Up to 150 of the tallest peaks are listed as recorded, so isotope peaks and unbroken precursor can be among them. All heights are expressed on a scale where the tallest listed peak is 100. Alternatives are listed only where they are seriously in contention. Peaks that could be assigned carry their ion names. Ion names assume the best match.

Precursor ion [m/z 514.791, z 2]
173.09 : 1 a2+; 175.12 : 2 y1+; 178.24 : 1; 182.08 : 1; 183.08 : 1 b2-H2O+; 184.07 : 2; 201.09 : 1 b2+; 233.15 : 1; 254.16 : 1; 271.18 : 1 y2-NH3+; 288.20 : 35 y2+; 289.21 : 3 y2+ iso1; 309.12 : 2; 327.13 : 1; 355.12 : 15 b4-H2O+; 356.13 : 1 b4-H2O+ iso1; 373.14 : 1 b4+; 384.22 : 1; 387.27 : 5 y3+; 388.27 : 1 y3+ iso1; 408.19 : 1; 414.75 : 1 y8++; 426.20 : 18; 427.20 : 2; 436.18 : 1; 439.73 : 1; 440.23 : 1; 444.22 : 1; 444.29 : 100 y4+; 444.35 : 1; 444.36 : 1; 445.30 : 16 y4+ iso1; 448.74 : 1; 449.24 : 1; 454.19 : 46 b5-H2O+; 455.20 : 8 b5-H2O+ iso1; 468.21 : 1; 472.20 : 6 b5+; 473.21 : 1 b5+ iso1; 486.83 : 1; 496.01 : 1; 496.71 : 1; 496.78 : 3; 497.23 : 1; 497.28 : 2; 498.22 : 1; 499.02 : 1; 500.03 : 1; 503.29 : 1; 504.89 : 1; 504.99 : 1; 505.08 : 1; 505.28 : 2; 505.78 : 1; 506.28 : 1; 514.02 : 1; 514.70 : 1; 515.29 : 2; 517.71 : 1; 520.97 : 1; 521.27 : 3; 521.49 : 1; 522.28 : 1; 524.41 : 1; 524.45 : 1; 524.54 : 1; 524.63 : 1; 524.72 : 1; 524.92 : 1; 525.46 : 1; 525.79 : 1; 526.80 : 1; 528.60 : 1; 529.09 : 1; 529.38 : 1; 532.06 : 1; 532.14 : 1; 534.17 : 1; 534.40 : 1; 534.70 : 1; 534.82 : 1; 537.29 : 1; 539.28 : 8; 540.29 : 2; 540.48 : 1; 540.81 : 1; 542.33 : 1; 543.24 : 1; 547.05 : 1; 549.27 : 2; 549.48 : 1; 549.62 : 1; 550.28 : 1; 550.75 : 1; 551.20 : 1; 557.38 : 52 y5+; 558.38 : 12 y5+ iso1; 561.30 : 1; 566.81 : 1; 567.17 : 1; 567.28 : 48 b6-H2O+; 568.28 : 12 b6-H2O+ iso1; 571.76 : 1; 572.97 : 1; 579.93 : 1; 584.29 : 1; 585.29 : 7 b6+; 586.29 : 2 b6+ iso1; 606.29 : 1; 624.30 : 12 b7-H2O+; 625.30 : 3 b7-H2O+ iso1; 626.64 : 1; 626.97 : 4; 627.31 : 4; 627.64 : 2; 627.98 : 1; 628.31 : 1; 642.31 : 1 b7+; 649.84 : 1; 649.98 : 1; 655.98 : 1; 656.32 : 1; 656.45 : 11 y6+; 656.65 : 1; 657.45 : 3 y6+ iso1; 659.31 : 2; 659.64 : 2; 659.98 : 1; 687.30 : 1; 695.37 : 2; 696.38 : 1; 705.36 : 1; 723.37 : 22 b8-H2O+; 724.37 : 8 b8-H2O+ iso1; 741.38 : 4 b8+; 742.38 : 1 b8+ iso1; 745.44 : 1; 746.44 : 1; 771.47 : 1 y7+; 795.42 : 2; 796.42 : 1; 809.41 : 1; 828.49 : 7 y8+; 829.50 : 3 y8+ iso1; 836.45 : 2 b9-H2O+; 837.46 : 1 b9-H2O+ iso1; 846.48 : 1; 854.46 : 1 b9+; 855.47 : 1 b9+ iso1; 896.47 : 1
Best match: EAGDVIGVLR, probability 99%
Mods: none | Intensity explained: 80% | Bonds covered: 8 of 9 | Organism: Homo sapiens | Observed mass: 1027.567 Da

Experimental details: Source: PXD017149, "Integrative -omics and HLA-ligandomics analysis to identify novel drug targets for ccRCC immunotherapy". Source species: Homo sapiens. Experimental condition: material: non-tumor kidney tissue; clinical group: non-tumor tissue of ccRCC patient. No protease digestion was performed before the peptides were measured. Tandem mass spectra were obtained on LTQ Orbitrap by means of CID fragmentation.